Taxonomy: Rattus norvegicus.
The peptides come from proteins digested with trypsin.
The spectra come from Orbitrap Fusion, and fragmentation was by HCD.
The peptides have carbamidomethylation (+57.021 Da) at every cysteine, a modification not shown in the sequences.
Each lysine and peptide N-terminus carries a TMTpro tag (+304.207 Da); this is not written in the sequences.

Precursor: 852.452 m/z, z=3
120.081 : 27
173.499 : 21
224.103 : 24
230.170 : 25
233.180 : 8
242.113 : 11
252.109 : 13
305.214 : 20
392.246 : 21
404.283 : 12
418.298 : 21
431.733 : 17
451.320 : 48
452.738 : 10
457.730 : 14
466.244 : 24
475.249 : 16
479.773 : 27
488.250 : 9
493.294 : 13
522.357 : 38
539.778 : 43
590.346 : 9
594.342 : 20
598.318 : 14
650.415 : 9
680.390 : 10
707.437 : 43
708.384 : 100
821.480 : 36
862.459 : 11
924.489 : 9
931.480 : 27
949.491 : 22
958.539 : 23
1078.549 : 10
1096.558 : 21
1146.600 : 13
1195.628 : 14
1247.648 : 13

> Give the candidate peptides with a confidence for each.
STTNPGSFVLTGMHNGQAK - 99%

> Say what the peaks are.
- 451.320: y1
- 522.357: y2
- 650.415: y3
- 707.437: y4
- 821.480: y5
- 958.539: y6
- 479.773: y6++
- 1146.600: y8
- 1247.648: y9
- 924.489: y15++
- 392.246: b1
- 493.294: b2
- 594.342: b3
- 708.384: b4
- 862.459: b6
- 949.491: b7
- 1096.558: b8
- 1195.628: b9
- 931.480: b7-H2O
- 1078.549: b8-H2O
- 680.390: a4
- 224.103: int. PGS-H2O
- 242.113: int. PGS
- 252.109: int. HN
- 488.250: int. PGSFV
- 120.081: imm. F
- 305.214: cleaved tag